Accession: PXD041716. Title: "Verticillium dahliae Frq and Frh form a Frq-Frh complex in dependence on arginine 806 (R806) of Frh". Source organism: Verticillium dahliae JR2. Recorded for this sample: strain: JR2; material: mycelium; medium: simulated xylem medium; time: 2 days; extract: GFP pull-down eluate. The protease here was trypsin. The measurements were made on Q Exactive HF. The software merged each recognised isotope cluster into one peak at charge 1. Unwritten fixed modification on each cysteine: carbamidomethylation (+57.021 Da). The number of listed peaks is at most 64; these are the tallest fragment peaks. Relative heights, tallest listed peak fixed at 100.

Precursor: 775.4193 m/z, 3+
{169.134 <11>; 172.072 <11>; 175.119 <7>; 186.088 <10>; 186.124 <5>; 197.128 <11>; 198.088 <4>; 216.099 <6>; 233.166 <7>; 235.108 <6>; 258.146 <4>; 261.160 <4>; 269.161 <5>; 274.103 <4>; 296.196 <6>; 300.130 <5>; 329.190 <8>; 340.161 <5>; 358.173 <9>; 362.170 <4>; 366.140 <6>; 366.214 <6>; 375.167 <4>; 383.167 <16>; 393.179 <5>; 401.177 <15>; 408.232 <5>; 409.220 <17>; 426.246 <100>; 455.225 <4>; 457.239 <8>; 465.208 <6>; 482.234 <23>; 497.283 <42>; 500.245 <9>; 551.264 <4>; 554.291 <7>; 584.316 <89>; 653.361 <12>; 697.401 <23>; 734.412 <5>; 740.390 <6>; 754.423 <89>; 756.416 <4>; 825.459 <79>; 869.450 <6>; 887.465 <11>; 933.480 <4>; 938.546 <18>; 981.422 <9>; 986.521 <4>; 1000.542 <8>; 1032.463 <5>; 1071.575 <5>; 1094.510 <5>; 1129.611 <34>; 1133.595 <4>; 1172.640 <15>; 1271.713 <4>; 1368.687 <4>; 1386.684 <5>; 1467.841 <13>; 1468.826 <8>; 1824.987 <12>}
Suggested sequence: ANNTVN(+0.98)GGKPVVSFIAGISAPPGR [0.40]; else another sequence or form [0.60]
Precursor neutral mass: 2323.236 Da
Annotation:
- y1+ +R, 175.12
- y3+ +PG, 329.19
- y4+ +P, 426.25
- y5+ +A, 497.28
- y6+ +S, 584.32
- y7+ +I, 697.40
- y8+ +G, 754.42
- y9+ +A, 825.46
- y10+ +I, 938.55
- y12+ +SF, 1172.64
- y13+ +V, 1271.71
- y15+ +PV, 1467.84
- y15++, 734.41
- y19+, 1824.99
- b2+ +AN, 186.09
- b3+ +N, 300.13
- b4+ +T, 401.18
- b5+ +V, 500.25
- b14+, 1386.68
- y4-H2O+, 408.23
- y4-NH3+, 409.22
- b4-H2O+, 383.17
- b5-H2O+, 482.23
- b14-H2O+, 1368.69
- int(PV-CO), 169.13
- int(GK), 186.12
- int(PV), 197.13
- int(NT-H2O), 198.09
- int(NT), 216.10
- int(FI-CO), 233.17
- int(SF), 235.11
- int(GIS), 258.15
- int(FI), 261.16
- int(PVV), 296.20
- int(N(+0.98)GGK), 358.17